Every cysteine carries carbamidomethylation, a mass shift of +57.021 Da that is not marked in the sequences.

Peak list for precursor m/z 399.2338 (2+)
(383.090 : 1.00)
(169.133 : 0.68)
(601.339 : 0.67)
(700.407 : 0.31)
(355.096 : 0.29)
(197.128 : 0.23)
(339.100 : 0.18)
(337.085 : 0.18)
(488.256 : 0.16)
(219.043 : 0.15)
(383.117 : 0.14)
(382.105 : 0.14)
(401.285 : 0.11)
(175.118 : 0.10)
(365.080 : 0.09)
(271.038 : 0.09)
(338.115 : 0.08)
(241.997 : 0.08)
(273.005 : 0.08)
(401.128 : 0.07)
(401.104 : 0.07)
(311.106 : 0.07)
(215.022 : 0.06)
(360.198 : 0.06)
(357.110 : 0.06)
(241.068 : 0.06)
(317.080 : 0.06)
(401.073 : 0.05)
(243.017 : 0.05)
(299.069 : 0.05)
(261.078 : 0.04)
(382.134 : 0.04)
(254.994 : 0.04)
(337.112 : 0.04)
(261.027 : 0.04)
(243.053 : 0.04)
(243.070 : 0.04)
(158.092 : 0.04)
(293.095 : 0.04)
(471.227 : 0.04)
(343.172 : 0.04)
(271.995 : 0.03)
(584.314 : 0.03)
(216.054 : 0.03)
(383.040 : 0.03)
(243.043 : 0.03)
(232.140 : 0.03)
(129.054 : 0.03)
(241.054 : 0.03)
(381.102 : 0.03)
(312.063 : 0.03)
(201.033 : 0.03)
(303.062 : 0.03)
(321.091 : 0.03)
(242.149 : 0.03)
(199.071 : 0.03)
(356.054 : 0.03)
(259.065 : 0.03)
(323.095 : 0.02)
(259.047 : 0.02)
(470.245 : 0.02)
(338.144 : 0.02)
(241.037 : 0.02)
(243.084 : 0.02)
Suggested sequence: PVLQQGR
Match probability: 99%
Next best: none
Elemental formula: C34H60N12O10 | Calculated monoisotopic mass: 796.4555 Da | Precursor error: -3.1 ppm | Intensity explained: 37% | Neutral mass: 796.453 Da | Order not shown by the fragments: none
Ion assignments: 169.133 [a2] | 601.339 [y5] | 700.407 [y6] | 197.128 [b2] | 488.256 [y4] | 175.118 [y1] | 360.198 [y3] | 158.092 [y1-NH3] | 471.227 [y4-NH3] | 343.172 [y3-NH3] | 584.314 [y5-NH3] | 232.140 [y2] | 470.245 [y4-H2O]

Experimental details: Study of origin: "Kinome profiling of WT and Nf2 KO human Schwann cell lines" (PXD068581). In terms of species, the sample is from Homo sapiens. Conditions of this sample: strain: hTERT ipn02.3 2lambda Schwann cell line; material: cultured Schwann cells; genotype: NF2 knockout; clone: NF2 knockout clone 3; medium: DMEM with 10% fetal bovine serum; extract: multiplexed kinase inhibitor bead (MIB) enrichment. Enzymatic digestion was performed using trypsin. Acquisition: HCD on Q Exactive HF.